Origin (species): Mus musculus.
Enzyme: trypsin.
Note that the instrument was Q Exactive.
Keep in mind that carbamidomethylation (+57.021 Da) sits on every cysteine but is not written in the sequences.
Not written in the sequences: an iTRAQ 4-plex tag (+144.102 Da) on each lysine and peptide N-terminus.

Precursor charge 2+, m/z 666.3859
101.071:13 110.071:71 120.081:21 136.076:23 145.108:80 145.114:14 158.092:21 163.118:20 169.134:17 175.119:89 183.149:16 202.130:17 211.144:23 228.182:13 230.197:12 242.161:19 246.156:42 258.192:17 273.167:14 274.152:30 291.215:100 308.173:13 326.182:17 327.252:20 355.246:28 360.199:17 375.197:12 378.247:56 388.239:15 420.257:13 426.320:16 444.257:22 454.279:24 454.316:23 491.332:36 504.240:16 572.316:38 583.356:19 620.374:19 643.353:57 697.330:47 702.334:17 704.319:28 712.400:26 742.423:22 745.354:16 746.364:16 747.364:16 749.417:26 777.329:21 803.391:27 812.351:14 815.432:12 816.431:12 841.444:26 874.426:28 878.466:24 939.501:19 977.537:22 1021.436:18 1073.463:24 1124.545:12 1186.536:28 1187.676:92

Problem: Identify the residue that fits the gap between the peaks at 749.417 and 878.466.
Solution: gap=129.049; residue=glutamate (E); residue mass=129.043

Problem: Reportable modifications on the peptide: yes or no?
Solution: Negative.

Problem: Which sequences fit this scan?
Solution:
1. PIVEEELSK 99%

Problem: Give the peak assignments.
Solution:
291.215  y1
145.108  cleaved tag
378.247  y2
491.332  y3
355.246  b2
712.400  b5
841.444  b6
749.417  y5
878.466  y6
454.316  b3
977.537  y7
327.252  a2
620.374  y4
583.356  b4
242.161  b1
426.320  a3